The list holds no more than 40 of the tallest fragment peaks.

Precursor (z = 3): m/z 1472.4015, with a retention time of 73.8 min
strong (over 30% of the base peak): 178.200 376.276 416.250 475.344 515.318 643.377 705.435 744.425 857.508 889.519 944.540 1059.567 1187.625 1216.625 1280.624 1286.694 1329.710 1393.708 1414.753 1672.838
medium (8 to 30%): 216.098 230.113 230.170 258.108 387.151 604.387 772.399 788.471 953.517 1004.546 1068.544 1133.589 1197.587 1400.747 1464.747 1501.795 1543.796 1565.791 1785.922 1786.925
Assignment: [TMT6plex]-WVQTLSDQVQEELQSSQVTQELTALM[Oxidation]EDTM[Oxidation]TEVK[TMT6plex] - 99%
PTMs: a TMT 6/10/11-plex tag on the N-terminus, oxidation on M26, oxidation on M30 and a TMT 6/10/11-plex tag on K34; Molecular formula: C182[13C]8H310N44[15N]2O69S2; Precursor error: +0.3 ppm; Backbone bonds with an ion: 20 of 33; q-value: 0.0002; Protein match: Apolipoprotein E (Apoe, P08226); Location: 49-82; Protein's organism: Mus musculus
Marked peaks: 376.28 = y1, 475.34 = y2, 604.39 = y3, 705.44 = y4, 953.52 = y6, 1068.54 = y7, 1197.59 = y8, 416.25 = b1, 515.32 = b2, 643.38 = b3, 744.43 = b4, 857.51 = b5, 944.54 = b6, 1059.57 = b7, 1187.63 = b8, 1286.69 = b9, 1414.75 = b10, 1543.80 = b11, 1672.84 = b12, 1785.92 = b13, 788.47 = y5-CH4SO, 889.52 = y6-CH4SO, 1004.55 = y7-CH4SO, 1133.59 = y8-CH4SO, 1280.62 = y9-CH4SO, 1393.71 = y10-CH4SO, 1464.75 = y11-CH4SO, 1565.79 = y12-CH4SO, 216.10 = QS internal, 230.11 = QT internal, 258.11 = QE internal, 387.15 = QEE internal, 230.17 = whole tag, 1786.93 = b13 M+1

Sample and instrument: The biological source of the sample is Mus musculus. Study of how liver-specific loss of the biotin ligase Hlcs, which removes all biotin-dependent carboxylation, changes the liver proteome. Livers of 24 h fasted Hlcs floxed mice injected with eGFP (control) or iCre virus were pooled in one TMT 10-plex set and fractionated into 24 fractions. Experimental condition: run type: fraction series; material: liver; genotype: Hlcs floxed; time: 24 h fasted; tmt mix: eGFP-injected control and iCre-injected Hlcs liver knockout; fraction: 1. Cleaved with trypsin. The peptide ions were fragmented by HCD; the mass spectrometer was Orbitrap Fusion Lumos.